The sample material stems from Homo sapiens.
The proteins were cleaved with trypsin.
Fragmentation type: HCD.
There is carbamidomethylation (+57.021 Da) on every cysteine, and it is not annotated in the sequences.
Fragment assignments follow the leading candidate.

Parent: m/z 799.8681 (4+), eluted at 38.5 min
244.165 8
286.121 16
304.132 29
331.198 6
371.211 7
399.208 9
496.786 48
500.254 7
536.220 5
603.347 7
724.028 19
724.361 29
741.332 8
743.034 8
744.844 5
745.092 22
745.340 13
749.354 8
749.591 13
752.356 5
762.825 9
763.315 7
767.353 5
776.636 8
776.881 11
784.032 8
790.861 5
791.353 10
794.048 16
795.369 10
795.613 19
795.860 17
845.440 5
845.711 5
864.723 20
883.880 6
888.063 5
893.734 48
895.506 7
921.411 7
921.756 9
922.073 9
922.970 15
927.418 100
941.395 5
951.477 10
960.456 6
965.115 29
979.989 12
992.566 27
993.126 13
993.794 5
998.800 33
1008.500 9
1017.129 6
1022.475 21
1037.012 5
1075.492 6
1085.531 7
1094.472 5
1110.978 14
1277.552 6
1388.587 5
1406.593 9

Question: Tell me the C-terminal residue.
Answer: Lysine (K)

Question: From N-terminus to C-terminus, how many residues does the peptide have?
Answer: A total of 30 residues.

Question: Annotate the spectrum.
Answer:
| m/z | ion |
|---|---|
| 244.165 | y2 +PK |
| 331.198 | y3 +S |
| 603.347 | y6 +GSK |
| 845.440 | y8 +NQ |
| 960.456 | y9 +D |
| 1075.492 | y10 +D |
| 1277.552 | y12 +SD |
| 762.825 | y14^2+ +SC |
| 883.880 | y16^2+ +LE |
| 941.395 | y17^2+ +D |
| 1110.978 | y20^2+ +PNK |
| 845.711 | y23^3+ +GEK |
| 864.723 | y24^3+ +G |
| 893.734 | y25^3+ +S |
| 927.418 | y26^3+ +T |
| 965.115 | y27^3+ +L |
| 998.800 | y28^3+ +T |
| 1022.475 | y29^3+ +A |
| 304.132 | b3 +MAT |
| 286.121 | b3-H2O |
| 399.208 | b4-H2O |
| 500.254 | b5-H2O |
| 795.369 | prec-H2O^4+ |
| 795.613 | prec-NH3^4+ |
| 795.860 | prec-NH3^4+ isotope |

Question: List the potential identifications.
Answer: MATLTSGGEKPNKDLESCSDDDNQGSKSPK - 99%

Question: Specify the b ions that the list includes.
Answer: b3.

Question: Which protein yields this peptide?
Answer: G patch domain-containing protein 4 (GPATCH4, Q5T3I0), residues 112 to 141.

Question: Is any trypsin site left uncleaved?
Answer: missed=2; after K13 and K27.